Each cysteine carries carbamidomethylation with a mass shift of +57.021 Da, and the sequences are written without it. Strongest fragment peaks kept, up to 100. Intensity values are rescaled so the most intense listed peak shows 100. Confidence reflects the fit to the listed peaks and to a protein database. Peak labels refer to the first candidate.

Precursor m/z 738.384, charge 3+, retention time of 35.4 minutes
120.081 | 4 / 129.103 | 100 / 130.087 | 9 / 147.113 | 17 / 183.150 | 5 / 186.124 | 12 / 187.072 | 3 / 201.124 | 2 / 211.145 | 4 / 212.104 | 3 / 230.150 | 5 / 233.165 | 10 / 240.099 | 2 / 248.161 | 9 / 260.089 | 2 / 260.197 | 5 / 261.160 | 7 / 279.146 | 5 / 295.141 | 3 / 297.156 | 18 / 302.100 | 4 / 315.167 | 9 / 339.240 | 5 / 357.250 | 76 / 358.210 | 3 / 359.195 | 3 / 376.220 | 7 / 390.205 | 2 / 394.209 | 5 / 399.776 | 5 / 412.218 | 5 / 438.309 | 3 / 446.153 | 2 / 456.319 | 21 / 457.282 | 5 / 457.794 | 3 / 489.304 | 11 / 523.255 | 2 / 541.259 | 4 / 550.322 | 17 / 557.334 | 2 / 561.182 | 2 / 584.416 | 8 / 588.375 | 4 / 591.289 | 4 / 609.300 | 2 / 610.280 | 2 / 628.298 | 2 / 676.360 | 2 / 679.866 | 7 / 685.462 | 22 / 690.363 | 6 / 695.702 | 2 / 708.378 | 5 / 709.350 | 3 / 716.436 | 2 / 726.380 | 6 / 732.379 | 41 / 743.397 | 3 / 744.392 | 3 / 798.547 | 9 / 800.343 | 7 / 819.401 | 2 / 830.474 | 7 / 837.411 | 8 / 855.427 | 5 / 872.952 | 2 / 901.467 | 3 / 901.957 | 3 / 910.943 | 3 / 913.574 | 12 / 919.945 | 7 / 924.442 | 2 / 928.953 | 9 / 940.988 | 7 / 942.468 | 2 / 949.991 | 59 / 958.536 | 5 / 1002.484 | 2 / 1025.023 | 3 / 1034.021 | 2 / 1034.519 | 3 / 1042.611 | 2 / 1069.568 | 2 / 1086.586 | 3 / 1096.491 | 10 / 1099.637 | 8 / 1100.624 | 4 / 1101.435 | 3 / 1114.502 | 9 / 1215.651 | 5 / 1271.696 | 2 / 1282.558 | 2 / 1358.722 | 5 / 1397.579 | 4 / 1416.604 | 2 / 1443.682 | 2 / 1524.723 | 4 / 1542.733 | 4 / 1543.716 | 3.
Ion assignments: y1 +K = 147.113, y2 +L = 260.197, y3 +P = 357.250, y4 +V = 456.319, y5 +K = 584.416, y6 +T = 685.462, y7 +L = 798.547, y7^2 = 399.776, y8 +D = 913.574, y9 +E = 1042.611, y10 +G = 1099.637, y10^2 = 550.322, y12 +GN[Deamidated] = 1271.696, y13 +S = 1358.722, y13^2 = 679.866, y14^2 +E = 744.392, y17^2 +GTV = 872.952, y18^2 +G = 901.467, y19^2 +P = 949.991, y20^3 +K = 676.360, b2 +EG = 187.072, b3 +K = 315.167, b4 +P = 412.218, b8 = 726.380, b9 +E = 855.427, b12 +SGN[Deamidated] = 1114.502, b19^2 = 928.953, b21^2 +PL = 1034.021, y1-H2O = 129.103, y1-NH3 = 130.087, y3-H2O = 339.240, y4-H2O = 438.309, y19-H2O^2 = 940.988, b3-H2O = 297.156, b4-H2O = 394.209, b7-H2O = 609.300, b7-NH3 = 610.280, b8-H2O = 708.378, b8-NH3 = 709.350, b9-H2O = 837.411, b10-H2O = 924.442, b12-H2O = 1096.491, b14-H2O = 1282.558, b15-H2O = 1397.579, b19-H2O^2 = 919.945, b21-H2O^2 = 1025.023, prec-H2O^3 = 732.379, internal PL-CO = 183.150, internal GK = 186.124, internal TV = 201.124, internal PL = 211.145, internal PGG = 212.104, internal TK = 230.150, internal SGN[Deamidated] = 260.089, internal N[Deamidated]GE = 302.100, b21^2 isotope = 1034.519
Proposed peptide: EGKPGGTVESGN[Deamidated]GEDLTKVPLK (prob. 99%)
Theoretical neutral mass: 2212.1223 Da | Matched intensity: 78% | Taxon: Homo sapiens | Residues the ladder does not order: E1-G2, G6-V8, G11-N12

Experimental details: Sampled organism(s): Homo sapiens. Protease used: trypsin. Fragmentation was carried out by HCD.